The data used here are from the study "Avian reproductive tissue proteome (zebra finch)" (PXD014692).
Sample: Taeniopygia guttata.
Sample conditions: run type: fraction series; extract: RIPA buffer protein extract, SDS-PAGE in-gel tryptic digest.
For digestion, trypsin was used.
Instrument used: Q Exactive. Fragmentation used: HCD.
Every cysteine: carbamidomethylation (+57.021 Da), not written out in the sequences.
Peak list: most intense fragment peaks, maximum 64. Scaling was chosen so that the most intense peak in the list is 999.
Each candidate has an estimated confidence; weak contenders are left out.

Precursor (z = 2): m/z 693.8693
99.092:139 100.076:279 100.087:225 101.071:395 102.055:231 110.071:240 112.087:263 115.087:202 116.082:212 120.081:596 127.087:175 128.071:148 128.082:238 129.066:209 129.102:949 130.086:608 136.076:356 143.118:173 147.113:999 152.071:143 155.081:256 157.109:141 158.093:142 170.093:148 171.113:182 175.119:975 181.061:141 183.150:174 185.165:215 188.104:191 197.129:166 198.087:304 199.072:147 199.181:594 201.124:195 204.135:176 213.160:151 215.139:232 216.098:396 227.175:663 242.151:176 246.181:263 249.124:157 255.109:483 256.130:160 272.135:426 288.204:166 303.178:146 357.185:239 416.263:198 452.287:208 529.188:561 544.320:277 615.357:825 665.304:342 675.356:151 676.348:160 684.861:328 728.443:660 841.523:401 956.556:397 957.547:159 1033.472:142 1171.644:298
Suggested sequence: QSSQDLLAQLQR
ID confidence: almost certain, 99%
Other contenders: none found
Modifications: none | Mass error: -1.6 ppm | Explained intensity: 36% | Bonds covered: 9 of 11 | Species: Taeniopygia guttata | Precursor neutral mass: 1385.724 Da
Marked peaks: 175.12 [y1], 303.18 [y2], 416.26 [y3], 544.32 [y4], 615.36 [y5], 728.44 [y6], 841.52 [y7], 956.56 [y8], 1171.64 [y10], 216.10 [b2], 157.11 [y1-H2O], 158.09 [y1-NH3], 198.09 [b2-H2O], 199.07 [b2-NH3], 529.19 [b5-NH3], 101.07 [a1], 188.10 [a2], 684.86 [parent-H2O^2], 112.09 [imm(R-NH3)]